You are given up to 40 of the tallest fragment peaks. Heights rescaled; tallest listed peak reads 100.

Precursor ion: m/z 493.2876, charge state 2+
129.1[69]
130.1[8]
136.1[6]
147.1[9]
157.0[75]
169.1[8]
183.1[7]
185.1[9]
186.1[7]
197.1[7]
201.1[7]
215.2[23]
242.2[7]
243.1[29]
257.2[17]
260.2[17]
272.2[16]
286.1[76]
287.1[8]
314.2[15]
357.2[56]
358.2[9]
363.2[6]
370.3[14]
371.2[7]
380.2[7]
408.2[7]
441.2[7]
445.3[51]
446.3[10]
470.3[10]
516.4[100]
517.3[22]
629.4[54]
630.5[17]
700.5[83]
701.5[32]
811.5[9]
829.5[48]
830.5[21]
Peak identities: a(1) (129.1); y(1) (147.1); b(1) (157.0); y(2)-H2O (242.2); y(2)-NH3 (243.1); y(2) (260.2); b(2) (286.1); b(3) (357.2); b(3) isotope (358.2); y(3)-H2O (370.3); y(4) (445.3); y(4) isotope (446.3); b(4) (470.3); y(5) (516.4); y(5) isotope (517.3); y(6) (629.4); y(6) isotope (630.5); y(7) (700.5); y(7) isotope (701.5); y(8)-H2O or a(8) (811.5); y(8) (829.5); y(8) isotope (830.5)
Possible peptides:
- [+43.0058]-LEAIAGQLK (90%)
Modifications: carbamylation on the N-terminus
Explained intensity: 83%
Species: Mus musculus
Observed mass: 984.561 Da
Residues the ladder does not order: G6-Q7

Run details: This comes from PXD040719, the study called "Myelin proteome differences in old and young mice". Species: Mus musculus. Sample details: strain: C57BL/6J; material: sciatic nerve myelin fraction (pooled nerves); extract: myelin isolated by sucrose gradient ultracentrifugation. Proteins were cut into peptides with trypsin. Instrument: Orbitrap Fusion Lumos, HCD. Fragment masses are of low resolution, good to about 0.5 m/z.